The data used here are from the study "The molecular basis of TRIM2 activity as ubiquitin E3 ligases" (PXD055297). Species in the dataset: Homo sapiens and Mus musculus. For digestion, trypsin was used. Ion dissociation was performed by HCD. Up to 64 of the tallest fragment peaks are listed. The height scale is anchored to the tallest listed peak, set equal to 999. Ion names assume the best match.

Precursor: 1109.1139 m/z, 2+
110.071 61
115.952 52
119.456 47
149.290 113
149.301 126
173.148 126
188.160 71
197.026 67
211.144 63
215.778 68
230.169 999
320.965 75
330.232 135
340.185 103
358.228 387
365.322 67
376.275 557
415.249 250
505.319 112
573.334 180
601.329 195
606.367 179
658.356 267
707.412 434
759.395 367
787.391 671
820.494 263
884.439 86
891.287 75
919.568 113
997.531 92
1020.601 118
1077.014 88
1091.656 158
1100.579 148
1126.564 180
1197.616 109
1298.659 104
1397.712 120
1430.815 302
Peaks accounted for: {"230.169": "whole tag", "787.391": "b5", "376.275": "y1", "707.412": "y4", "358.228": "b1", "759.395": "a5", "1430.815": "y11", "658.356": "b4", "820.494": "y5", "415.249": "b2", "601.329": "b3", "573.334": "a3", "1126.564": "b8", "606.367": "y3", "1091.656": "y8", "1100.579": "prec-NH3 2+", "330.232": "a1", "1397.712": "b11", "1020.601": "y7", "919.568": "y6", "505.319": "y2", "1197.616": "b9", "1298.659": "b10", "340.185": "EPL internal", "997.531": "b7", "884.439": "b6", "211.144": "PL internal"}
ID: [+229.1629]-QGWGEPLEATVITTEK[+229.1629]
Confidence: 99%
Mods: a TMT 6/10/11-plex tag on the N-terminus and a TMT 6/10/11-plex tag on K16
Chemical formula: C94[13C]8H163N21[15N]2O31
Precursor error: +1.7 ppm
Matched intensity: 87%
Backbone bonds with an ion: 15 of 15
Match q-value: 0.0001
Measured neutral mass: 2216.213 Da
Order not shown by the fragments: none